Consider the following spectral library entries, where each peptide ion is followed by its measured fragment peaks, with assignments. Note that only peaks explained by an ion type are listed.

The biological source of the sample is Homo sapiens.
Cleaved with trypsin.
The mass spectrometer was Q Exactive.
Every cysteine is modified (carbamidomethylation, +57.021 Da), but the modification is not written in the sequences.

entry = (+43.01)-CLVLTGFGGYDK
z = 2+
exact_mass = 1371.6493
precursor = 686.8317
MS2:
    120.081 ... 0.03 <immonium F>
    133.043 ... 0.02 <immonium C(cam)>
    136.076 ... 0.04 <immonium Y>
    147.113 ... 0.01 <y1+>
    176.049 ... 0.04 <a1+>
    204.044 ... 0.18 <b1+>
    262.141 ... 0.03 <y2+>
    317.128 ... 0.36 <b2+>
    388.201 ... 0.04 <a3+>
    416.196 ... 0.15 <b3+>
    425.204 ... 0.05 <y3+>
    482.225 ... 0.09 <y4+>
    539.247 ... 0.18 <y5+>
    743.338 ... 0.48 <y7+>
    844.383 ... 0.76 <y8+>
    957.467 ... 1.00 <y9+>
    1056.532 ... 0.47 <y10+>
    1169.613 ... 0.26 <y11+>
Posterior probability: 90%

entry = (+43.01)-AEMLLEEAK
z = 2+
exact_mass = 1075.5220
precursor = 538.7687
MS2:
    129.102 ... 0.04 <y1-H2O+>
    147.113 ... 0.04 <y1+>
    173.092 ... 0.04 <int(EA-CO)>
    199.181 ... 0.03 <int(LL-CO)>
    201.087 ... 0.08 <int(EA)>
    201.123 ... 0.01 <y2-NH3+>
    215.140 ... 0.03 <int(LE-CO)>
    218.150 ... 0.10 <y2+>
    227.175 ... 0.03 <int(LL)>
    243.133 ... 0.05 <int(LE)>
    244.093 ... 0.20 <b2+>
    245.131 ... 0.03 <int(ML)>
    259.092 ... 0.01 <int(EE)>
    261.090 ... 0.01 <int(EM)>
    329.182 ... 0.12 <y3-H2O+>
    330.130 ... 0.02 <int(EEA)>
    347.138 ... 0.04 <a3+>
    347.192 ... 0.09 <y3+>
    356.216 ... 0.02 <int(LLE)>
    358.215 ... 0.01 <int(MLL)>
    372.175 ... 0.08 <int(LEE)>
    375.133 ... 0.14 <b3+>
    443.211 ... 0.06 <int(LEEA)>
    458.223 ... 0.12 <y4-H2O+>
    476.236 ... 0.33 <y4+>
    488.218 ... 0.03 <b4+>
    589.320 ... 0.91 <y5+>
    702.406 ... 0.98 <y6+>
    833.444 ... 1.00 <y7+>
    962.486 ... 0.25 <y8+>
Posterior probability: 85%

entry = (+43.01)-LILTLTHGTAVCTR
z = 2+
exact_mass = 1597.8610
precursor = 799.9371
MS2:
    157.097 ... 0.02 <b1+>
    215.139 ... 0.01 <int(LT)>
    227.175 ... 0.02 <int(IL)>
    270.181 ... 0.11 <b2+>
    310.213 ... 0.02 <int(ILT-H2O)>
    328.224 ... 0.01 <int(ILT)>
    383.266 ... 0.07 <b3+>
    436.199 ... 0.01 <y3+>
    441.309 ... 0.02 <int(ILTL)>
    442.215 ... 0.01 <y8-H2O++>
    451.219 ... 0.06 <y8++>
    466.303 ... 0.12 <b4-H2O+>
    484.312 ... 0.06 <b4+>
    501.745 ... 0.04 <y9++>
    579.387 ... 0.05 <b5-H2O+>
    606.305 ... 0.03 <y5+>
    608.809 ... 0.06 <y11++>
    656.349 ... 0.05 <y12-H2O++>
    665.349 ... 0.12 <y12++>
    707.348 ... 0.07 <y6+>
    721.891 ... 0.06 <y13++>
    764.372 ... 0.64 <y7+>
    901.430 ... 0.85 <y8+>
    1002.479 ... 1.00 <y9+>
    1115.562 ... 0.52 <y10+>
    1216.611 ... 0.94 <y11+>
    1329.700 ... 0.56 <y12+>
Posterior probability: 90%